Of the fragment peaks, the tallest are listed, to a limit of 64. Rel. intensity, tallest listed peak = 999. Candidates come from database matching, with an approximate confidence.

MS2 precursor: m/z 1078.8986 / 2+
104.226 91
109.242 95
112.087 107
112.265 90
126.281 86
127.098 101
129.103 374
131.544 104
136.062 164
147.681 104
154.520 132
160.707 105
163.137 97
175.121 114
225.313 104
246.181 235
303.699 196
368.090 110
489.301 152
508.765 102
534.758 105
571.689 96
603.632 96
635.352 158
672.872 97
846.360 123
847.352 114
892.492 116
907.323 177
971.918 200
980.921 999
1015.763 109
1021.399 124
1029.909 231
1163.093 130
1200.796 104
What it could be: none found

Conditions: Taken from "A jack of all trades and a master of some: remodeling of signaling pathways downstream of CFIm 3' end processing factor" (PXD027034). Species of origin: Homo sapiens. Experimental condition: material: cultured cells (cell line). Run on Q Exactive HF.